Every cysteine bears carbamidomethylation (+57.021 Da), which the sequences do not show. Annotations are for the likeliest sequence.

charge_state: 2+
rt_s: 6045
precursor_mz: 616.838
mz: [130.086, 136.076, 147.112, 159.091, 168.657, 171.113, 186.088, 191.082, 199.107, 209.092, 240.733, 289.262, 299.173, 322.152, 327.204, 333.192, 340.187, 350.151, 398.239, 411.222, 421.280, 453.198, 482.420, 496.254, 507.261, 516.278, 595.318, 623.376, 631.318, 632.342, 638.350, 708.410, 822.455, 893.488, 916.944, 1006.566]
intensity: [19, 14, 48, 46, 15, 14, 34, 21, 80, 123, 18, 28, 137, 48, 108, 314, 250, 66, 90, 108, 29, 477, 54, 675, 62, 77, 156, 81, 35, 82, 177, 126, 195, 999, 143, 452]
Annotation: 147.112 is y(1); 333.192 is y(2); 496.254 is y(3); 595.318 is y(4); 708.410 is y(5); 822.455 is y(6); 893.488 is y(7); 1006.566 is y(8); 340.187 is b(3); 411.222 is b(4); 638.350 is b(6); 130.086 is y(1)-NH3; 209.092 is b(2)-H2O; 507.261 is b(5)-H2O; 199.107 is a(2); 186.088 is int(AN); 299.173 is int(LAN); 322.152 is int(YW-CO); 327.204 is int(NLV); 350.151 is int(YW); 398.239 is int(ANLV); 136.076 is Y immonium; 159.091 is W immonium
Likeliest peptide: (fo)-TPLANLVYWK
Estimated probability: 90%
Theoretical neutral mass: 1231.6601 Da | Bonds covered: 8 of 9 | Precursor neutral mass: 1231.661 Da | Order taken from the database: T1-P2

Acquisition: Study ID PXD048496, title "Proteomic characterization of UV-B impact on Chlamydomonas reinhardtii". The sample was prepared from Chlamydomonas reinhardtii. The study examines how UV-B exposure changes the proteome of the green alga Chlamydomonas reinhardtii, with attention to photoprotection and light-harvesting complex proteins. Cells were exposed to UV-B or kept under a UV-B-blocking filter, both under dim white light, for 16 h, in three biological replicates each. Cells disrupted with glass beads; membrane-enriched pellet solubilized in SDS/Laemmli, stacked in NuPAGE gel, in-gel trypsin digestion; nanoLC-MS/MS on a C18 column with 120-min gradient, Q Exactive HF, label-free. Recorded for this sample: material: cells, membrane-enriched pellet; treatment: control (UV-B blocked); time: 16 h; medium: High Salt Medium. The proteins underwent trypsin digestion. These spectra were measured on Q Exactive HF.